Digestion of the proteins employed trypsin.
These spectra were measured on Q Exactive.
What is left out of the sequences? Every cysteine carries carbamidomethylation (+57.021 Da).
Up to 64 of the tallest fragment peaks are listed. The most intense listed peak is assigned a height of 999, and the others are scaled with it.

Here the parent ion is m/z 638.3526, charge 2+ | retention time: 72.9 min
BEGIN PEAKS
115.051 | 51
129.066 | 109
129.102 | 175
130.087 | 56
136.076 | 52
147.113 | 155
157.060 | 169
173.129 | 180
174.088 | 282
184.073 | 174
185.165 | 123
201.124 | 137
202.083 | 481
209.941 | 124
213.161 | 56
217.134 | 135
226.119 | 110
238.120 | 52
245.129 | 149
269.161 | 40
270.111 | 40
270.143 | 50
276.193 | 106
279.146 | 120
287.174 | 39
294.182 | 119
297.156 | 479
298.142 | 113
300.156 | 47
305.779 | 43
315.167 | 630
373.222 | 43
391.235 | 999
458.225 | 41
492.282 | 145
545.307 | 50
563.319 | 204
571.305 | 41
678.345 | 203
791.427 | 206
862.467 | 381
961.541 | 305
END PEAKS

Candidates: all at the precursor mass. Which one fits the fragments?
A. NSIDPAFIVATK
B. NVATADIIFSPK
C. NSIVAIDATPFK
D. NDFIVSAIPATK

Answer: C, NSIVAIDATPFK.

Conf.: 99%
Explained peaks: 129.102 y(1)-H2O | 130.087 y(1)-NH3 | 147.113 y(1) | 173.129 SI-CO internal | 174.088 a(2) | 184.073 b(2)-H2O | 185.165 IV-CO internal | 201.124 SI internal | 202.083 b(2) | 213.161 IV internal | 217.134 PF-CO internal | 245.129 PF internal | 270.143 ATP internal | 287.174 a(3) | 294.182 y(2) | 297.156 b(3)-H2O | 298.142 b(3)-NH3 | 300.156 AID internal | 315.167 b(3) | 373.222 y(3)-H2O | 391.235 y(3) | 492.282 y(4) | 545.307 y(5)-H2O | 563.319 y(5) | 678.345 y(6) | 791.427 y(7) | 862.467 y(8) | 961.541 y(9)